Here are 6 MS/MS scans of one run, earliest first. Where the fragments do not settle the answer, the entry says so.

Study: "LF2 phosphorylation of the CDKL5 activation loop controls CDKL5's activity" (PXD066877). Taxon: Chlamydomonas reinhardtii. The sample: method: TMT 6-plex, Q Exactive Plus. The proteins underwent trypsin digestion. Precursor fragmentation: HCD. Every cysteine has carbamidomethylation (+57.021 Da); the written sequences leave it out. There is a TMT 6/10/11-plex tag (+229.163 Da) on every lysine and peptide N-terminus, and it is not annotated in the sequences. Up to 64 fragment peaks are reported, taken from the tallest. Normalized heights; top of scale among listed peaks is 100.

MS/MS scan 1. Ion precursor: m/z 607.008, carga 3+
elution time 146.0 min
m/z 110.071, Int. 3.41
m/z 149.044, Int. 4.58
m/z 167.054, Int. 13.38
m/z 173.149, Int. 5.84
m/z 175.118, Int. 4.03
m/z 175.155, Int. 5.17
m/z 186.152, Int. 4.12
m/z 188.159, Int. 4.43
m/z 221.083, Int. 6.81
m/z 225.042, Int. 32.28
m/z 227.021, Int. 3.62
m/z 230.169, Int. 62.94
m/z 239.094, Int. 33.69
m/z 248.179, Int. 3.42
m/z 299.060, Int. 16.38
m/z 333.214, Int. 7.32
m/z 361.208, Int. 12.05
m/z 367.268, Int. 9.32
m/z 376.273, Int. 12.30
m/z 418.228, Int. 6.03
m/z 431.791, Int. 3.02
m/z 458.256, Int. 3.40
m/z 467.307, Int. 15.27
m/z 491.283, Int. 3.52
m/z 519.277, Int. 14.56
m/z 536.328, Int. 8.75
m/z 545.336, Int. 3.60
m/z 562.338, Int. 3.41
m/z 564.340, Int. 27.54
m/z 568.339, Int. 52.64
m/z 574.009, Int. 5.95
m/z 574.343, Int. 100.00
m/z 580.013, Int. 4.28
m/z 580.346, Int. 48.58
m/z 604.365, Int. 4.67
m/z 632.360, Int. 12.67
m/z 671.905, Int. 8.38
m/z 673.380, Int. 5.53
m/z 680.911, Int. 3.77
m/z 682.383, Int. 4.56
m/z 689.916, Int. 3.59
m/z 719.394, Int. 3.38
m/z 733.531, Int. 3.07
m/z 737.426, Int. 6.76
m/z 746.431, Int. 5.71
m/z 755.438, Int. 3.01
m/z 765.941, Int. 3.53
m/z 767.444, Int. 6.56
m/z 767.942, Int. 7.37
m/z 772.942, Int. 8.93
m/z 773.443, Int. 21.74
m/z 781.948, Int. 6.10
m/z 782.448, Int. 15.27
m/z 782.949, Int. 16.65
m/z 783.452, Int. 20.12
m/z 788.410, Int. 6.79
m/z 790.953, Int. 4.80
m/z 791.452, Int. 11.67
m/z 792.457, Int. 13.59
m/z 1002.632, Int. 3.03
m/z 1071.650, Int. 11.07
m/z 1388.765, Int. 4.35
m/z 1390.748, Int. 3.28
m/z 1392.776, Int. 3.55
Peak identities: {"376.273": "y1", "733.531": "y2", "367.268": "y2++", "431.791": "y3++", "467.307": "y4++", "361.208": "b1", "418.228": "b2", "519.277": "b3", "632.360": "b4", "719.394": "b5", "1002.632": "y5-H3PO4", "545.336": "y6-H3PO4++", "680.911": "y9-H3PO4++", "788.410": "b6-H3PO4", "673.380": "b9-H3PO4++", "333.214": "a1", "491.283": "a3", "604.365": "a4", "574.343": "precursor-H3PO4+++", "230.169": "cleaved tag"}
Sequence: MGTLSS(ph)AEKK
Confidence: 95%
Modifications: phosphorylation on S6 | Molecular formula: C67[13C]12H139N15[15N]3O25PS | Species: Chlamydomonas reinhardtii

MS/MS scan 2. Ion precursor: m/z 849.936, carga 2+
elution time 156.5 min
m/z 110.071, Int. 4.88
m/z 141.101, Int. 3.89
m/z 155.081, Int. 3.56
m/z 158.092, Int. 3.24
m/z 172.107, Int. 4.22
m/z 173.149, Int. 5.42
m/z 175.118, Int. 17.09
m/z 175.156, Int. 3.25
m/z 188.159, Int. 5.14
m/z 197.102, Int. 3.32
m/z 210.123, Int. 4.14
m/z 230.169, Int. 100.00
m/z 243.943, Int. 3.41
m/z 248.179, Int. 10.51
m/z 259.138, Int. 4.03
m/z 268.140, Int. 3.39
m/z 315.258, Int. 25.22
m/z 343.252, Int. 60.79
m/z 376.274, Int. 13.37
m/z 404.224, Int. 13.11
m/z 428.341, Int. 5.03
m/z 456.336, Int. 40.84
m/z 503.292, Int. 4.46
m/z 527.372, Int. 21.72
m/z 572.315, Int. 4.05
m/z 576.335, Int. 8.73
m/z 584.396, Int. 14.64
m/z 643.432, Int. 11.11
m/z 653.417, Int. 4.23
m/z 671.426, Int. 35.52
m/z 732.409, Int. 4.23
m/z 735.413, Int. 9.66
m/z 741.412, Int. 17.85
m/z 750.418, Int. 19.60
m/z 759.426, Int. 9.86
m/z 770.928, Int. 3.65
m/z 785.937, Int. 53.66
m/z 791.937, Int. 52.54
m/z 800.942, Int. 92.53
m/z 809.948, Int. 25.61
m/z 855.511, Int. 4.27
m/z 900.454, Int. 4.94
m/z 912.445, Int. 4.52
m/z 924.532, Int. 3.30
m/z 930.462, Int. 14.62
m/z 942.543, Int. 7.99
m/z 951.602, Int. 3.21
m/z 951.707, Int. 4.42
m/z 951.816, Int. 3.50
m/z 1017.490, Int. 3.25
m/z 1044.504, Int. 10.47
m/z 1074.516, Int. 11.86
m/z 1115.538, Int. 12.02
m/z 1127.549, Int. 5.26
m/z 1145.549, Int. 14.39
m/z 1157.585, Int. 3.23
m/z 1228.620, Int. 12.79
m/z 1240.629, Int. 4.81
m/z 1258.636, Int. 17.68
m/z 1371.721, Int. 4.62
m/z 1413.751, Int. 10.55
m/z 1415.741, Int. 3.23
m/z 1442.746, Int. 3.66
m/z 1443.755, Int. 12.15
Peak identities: {"404.224": "y4", "503.292": "y5", "343.252": "b1", "456.336": "b2", "527.372": "b3", "584.396": "b4", "671.426": "b5", "855.511": "b7", "942.543": "b8", "259.138": "y2-NH3", "572.315": "y6-H3PO4", "930.462": "y10-H3PO4", "1017.490": "y11-H3PO4", "1074.516": "y12-H3PO4", "1145.549": "y13-H3PO4", "1258.636": "y14-H3PO4", "653.417": "b5-H2O", "924.532": "b8-H2O", "741.412": "b14-H3PO4++", "315.258": "a1", "428.341": "a2", "643.432": "a5", "800.942": "precursor-H3PO4++", "230.169": "cleaved tag"}
Sequence: LLAGSPSSSS(ph)VAGRT
Confidence: 85%
Alternatives: LLAGSPSSS(ph)SVAGRT (10%)
Modifications: phosphorylation on S10 | Molecular formula: C65[13C]4H121N19[15N]O27P

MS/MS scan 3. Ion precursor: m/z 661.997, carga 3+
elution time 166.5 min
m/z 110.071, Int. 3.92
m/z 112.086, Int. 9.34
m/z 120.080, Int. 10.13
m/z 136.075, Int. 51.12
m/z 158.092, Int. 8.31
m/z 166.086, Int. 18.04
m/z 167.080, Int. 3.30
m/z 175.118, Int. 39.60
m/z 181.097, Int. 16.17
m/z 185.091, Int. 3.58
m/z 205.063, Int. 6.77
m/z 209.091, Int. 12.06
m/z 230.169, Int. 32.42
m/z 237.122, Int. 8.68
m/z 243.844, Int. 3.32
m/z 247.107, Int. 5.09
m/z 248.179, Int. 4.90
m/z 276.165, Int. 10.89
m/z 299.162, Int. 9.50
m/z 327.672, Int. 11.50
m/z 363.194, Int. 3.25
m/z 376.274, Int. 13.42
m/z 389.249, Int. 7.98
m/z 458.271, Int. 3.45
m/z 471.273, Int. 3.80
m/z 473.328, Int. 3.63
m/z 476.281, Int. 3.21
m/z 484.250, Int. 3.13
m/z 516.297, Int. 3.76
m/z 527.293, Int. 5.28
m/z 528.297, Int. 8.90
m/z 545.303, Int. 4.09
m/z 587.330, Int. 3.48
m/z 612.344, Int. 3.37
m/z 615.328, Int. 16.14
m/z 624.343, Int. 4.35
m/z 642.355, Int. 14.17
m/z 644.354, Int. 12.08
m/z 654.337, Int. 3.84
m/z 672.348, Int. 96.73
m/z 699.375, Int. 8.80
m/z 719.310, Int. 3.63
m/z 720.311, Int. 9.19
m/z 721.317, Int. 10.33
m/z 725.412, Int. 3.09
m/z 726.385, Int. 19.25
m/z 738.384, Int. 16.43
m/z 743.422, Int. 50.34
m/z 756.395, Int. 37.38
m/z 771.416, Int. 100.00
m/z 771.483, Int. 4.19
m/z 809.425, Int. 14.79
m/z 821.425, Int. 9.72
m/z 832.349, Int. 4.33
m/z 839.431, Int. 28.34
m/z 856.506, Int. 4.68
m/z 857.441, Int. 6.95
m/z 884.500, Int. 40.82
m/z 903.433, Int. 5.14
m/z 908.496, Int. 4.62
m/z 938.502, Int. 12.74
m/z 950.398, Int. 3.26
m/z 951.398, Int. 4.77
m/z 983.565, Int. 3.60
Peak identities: {"175.118": "y1", "276.165": "y2", "389.249": "y3", "476.281": "y4", "471.273": "b3", "528.297": "b4", "615.328": "b5", "672.348": "b6", "771.416": "b7", "884.500": "b8", "983.565": "b9", "158.092": "y1-NH3", "458.271": "y4-H2O", "545.303": "y5-H3PO4", "642.355": "y6-H3PO4", "699.375": "y7-H3PO4", "756.395": "y8-H3PO4", "903.433": "y9-H3PO4", "654.337": "b6-H2O", "587.330": "a5", "644.354": "a6", "743.422": "a7", "856.506": "a8", "167.080": "int(PS-H2O)", "185.091": "int(PS)", "205.063": "int(M(ox)G)", "112.086": "imm(R-NH3)", "230.169": "cleaved tag"}
Sequence: GPSGSGVLVM(ox)GGPS(ph)SLTR
Confidence: 75%
Alternatives: GPSGSGVLVM(ox)GGPSS(ph)LTR (25%)
Species: Chlamydomonas reinhardtii

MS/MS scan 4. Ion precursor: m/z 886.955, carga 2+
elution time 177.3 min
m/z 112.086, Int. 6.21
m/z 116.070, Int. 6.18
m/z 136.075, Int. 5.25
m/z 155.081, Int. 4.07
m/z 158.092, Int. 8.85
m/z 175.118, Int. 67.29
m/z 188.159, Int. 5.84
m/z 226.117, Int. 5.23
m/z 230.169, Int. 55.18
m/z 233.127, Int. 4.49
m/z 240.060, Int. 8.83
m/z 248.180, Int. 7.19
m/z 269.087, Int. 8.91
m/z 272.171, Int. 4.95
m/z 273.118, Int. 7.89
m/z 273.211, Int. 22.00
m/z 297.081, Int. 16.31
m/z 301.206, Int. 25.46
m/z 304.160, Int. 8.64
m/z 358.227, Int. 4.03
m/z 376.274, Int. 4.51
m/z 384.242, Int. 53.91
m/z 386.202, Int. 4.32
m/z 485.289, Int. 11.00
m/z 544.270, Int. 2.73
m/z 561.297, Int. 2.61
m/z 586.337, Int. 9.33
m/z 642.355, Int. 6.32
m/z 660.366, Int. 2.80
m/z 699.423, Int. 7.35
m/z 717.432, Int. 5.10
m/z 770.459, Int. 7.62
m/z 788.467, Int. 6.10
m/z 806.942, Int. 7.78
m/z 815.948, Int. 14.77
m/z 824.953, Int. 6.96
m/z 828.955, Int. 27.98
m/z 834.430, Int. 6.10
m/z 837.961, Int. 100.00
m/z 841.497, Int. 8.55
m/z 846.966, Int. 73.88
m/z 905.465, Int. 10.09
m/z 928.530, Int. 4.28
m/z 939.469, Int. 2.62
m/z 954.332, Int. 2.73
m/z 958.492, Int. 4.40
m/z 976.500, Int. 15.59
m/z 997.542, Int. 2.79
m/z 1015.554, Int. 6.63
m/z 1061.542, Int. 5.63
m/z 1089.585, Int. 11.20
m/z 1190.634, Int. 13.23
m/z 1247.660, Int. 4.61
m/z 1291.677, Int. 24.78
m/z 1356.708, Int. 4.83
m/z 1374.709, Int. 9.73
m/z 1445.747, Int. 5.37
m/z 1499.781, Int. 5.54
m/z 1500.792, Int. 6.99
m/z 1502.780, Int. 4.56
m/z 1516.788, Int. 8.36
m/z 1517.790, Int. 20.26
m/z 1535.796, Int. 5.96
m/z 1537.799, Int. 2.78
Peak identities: {"175.118": "y1", "561.297": "y5", "660.366": "y6", "834.430": "y8", "905.465": "y9", "976.500": "y10", "1089.585": "y11", "1190.634": "y12", "1291.677": "y13", "301.206": "b1", "939.469": "b7", "158.092": "y1-NH3", "273.118": "y2-NH3", "386.202": "y3-NH3", "544.270": "y5-NH3", "642.355": "y6-H2O", "958.492": "y10-H2O", "1374.709": "y14-H3PO4", "384.242": "b2-H3PO4", "485.289": "b3-H3PO4", "586.337": "b4-H3PO4", "699.423": "b5-H3PO4", "770.459": "b6-H3PO4", "841.497": "b7-H3PO4", "928.530": "b8-H3PO4", "1015.554": "b9-H3PO4", "1500.792": "b14-H3PO4", "273.211": "a1", "837.961": "precursor-H3PO4++", "112.086": "imm(R-NH3)", "230.169": "cleaved tag"}
Sequence: AT(ph)TTLAASSVGTLDR
Confidence: 99%
Modifications: phosphorylation on T2 | Molecular formula: C68[13C]4H127N19[15N]O29P | Species: Chlamydomonas reinhardtii

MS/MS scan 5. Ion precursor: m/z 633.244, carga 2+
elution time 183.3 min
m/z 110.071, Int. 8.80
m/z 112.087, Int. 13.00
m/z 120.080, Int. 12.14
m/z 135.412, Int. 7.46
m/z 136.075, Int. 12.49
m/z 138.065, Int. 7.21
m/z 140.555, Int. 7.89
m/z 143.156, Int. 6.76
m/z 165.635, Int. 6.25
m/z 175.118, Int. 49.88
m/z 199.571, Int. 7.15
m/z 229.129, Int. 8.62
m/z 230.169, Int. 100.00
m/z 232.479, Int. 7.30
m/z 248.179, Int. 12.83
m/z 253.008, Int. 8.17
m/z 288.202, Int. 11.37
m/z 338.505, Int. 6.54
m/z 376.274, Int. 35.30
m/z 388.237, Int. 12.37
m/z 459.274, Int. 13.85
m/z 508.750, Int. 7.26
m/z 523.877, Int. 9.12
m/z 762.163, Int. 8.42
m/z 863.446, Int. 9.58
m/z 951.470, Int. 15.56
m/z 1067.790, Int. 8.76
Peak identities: no assignments
Sequence: none found

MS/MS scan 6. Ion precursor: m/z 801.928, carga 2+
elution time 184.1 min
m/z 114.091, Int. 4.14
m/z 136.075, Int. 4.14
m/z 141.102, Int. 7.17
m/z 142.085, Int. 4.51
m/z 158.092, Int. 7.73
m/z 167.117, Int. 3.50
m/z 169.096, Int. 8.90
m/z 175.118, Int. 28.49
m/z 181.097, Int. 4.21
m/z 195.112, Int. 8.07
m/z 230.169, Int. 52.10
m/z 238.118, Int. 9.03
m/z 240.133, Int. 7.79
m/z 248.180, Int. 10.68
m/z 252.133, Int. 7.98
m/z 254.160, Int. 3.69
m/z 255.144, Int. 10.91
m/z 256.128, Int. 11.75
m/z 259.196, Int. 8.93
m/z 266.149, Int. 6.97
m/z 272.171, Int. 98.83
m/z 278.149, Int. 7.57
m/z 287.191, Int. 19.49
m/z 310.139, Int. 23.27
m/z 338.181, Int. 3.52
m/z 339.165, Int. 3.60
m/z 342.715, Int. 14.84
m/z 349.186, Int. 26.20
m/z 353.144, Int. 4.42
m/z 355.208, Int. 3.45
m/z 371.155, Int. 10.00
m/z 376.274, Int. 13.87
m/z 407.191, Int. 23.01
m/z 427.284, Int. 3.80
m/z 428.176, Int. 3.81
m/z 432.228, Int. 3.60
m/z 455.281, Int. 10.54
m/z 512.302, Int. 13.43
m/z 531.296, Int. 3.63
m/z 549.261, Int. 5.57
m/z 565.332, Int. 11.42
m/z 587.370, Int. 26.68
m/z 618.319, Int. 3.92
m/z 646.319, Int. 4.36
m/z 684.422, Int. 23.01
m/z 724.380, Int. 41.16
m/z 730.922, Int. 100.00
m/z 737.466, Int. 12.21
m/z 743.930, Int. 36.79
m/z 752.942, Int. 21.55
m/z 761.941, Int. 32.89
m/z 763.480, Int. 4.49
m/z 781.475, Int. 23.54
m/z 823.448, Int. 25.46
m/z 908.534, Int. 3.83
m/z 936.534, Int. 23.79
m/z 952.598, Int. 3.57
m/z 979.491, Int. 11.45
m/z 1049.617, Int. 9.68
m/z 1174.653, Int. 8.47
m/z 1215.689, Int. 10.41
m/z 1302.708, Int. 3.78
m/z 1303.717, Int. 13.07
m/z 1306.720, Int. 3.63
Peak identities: {"175.118": "y1", "272.171": "y2", "287.191": "b1", "455.281": "b3", "512.302": "b4", "724.380": "b6", "823.448": "b7", "936.534": "b8", "1049.617": "b9", "158.092": "y1-NH3", "254.160": "y2-H2O", "255.144": "y2-NH3", "355.208": "y3-H3PO4", "259.196": "a1", "427.284": "a3", "908.534": "a8", "752.942": "precursor-H3PO4++", "230.169": "cleaved tag"}
Sequence: GPAGPDVLLTT(ph)PR
Confidence: 95%
Modifications: phosphorylation on T11 | Molecular formula: C65[13C]4H117N17[15N]O23P | Species: Chlamydomonas reinhardtii